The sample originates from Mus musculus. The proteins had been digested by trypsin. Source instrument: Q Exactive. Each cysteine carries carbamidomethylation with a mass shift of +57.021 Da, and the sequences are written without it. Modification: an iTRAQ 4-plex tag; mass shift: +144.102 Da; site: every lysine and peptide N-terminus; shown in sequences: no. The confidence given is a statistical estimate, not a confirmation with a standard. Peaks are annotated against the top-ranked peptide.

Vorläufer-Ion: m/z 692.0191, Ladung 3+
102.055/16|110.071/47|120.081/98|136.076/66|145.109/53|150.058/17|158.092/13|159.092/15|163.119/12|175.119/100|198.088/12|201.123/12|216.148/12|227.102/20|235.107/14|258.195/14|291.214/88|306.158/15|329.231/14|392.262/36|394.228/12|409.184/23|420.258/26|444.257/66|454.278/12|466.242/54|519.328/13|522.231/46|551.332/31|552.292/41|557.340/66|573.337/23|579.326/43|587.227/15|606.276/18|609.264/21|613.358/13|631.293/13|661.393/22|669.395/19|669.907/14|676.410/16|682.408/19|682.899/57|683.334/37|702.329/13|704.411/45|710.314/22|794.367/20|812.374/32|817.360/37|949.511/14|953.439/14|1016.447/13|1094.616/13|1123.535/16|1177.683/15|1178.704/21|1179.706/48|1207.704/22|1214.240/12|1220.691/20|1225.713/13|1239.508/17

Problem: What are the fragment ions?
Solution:
  102.055 immonium E
  120.081 immonium F
  145.109 intact tag
  216.148 b1
  291.214 y1
  329.231 b2
  392.262 y2
  444.257 b3
  552.292 y3
  557.340 b4
  676.410 a5
  683.334 y4
  704.411 b5
  794.367 y5-H2O
  812.374 y5
  1123.535 y8-H2O

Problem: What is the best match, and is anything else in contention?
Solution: ALDLFTQDTLEMCTK
Probability: 0.99

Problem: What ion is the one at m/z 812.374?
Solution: Peak at m/z 812.374, assigned y5: the last 5 residues (EMCTK), charge 1+.

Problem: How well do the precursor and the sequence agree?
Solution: Compared with the calculated m/z (692.0195), the error amounts to -0.5 ppm.